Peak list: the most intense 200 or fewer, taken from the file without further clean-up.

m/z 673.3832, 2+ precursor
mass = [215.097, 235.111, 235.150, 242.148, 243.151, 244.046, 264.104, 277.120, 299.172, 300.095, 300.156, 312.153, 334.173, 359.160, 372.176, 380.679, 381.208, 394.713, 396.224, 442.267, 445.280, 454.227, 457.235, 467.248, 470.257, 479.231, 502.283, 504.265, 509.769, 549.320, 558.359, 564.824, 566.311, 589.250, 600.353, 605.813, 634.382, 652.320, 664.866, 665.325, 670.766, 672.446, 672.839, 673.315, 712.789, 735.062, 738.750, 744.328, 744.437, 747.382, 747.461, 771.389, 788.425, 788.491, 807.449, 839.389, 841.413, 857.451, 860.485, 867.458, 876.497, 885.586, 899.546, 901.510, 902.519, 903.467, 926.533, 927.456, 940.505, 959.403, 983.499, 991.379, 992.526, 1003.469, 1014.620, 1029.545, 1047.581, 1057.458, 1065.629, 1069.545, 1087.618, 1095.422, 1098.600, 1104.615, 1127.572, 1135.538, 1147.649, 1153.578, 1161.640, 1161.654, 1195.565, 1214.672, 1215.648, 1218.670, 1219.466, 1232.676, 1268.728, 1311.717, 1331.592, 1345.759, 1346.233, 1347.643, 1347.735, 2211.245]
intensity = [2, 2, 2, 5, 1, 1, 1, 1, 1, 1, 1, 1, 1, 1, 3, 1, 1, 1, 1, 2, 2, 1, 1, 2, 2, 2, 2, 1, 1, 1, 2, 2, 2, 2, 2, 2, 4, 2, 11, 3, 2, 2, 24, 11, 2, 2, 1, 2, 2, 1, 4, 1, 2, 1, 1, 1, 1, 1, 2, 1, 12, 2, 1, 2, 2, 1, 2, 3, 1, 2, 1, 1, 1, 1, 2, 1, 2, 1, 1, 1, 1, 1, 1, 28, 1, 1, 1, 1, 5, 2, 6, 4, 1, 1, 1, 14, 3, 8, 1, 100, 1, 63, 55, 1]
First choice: LQDLELKTATK(hib) 55%; else LQDLELK(hib)TATK 35%
The peaks do not settle the modification site.
Source protein: Vigilin (Hdlbp, Q8VDJ3); Protein's organism: Mus musculus; Measured neutral mass: 1344.752 Da
What each peak is for the first candidate:
1345.76,precursor
1104.62,y9
1232.68,y10
876.50,y7
664.87,precursor-NH3(2+)
242.15,b2
1214.67,y10-H2O
747.46,y6
634.38,y5
442.27,a4
470.26,b4
243.15,b2 M+1
1215.65,y10-NH3

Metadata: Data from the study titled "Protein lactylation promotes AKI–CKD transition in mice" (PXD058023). The sample derives from Mus musculus. Sample conditions: material: kidney. The digest was prepared with trypsin. The instrument in this experiment was timsTOF Pro. Fragment m/z values are singly charged equivalents where a charge could be assigned, and as recorded otherwise.